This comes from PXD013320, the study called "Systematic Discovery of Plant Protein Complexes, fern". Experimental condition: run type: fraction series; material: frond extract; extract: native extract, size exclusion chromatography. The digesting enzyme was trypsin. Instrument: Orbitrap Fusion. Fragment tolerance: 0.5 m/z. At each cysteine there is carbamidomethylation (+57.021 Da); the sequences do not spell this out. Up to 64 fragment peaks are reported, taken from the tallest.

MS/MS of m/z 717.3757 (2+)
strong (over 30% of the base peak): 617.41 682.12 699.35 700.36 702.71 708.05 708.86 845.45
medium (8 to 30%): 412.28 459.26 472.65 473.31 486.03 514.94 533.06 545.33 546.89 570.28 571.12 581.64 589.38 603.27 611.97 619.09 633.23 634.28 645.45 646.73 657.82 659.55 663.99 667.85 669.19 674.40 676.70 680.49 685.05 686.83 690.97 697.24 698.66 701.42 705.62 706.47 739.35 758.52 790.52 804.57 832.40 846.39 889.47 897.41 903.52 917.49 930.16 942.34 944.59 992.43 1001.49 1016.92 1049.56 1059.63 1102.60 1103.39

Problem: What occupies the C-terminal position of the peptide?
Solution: The residue is arginine (R).

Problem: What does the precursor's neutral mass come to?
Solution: Applying (m/z − 1.00728) × 2 yields 1432.737 Da.

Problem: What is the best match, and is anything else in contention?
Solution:
1. SIMTGVSGGVGLEAR	99%

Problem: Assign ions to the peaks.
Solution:
y5+	545.33
b6+	589.38
y13++	617.41
y7+	701.42
p-H2O++	708.05
y8+	758.52
b9+	790.52
y9+	845.45
y9+ M+1	846.39
b10+	889.47
y10+	944.59
y11+	1001.49
b12+	1059.63
y12+	1102.60

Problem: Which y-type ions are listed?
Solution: y5, y7, y8, y9, y10, y11, y12 and y13.

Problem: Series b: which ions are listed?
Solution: b6, b9, b10 and b12.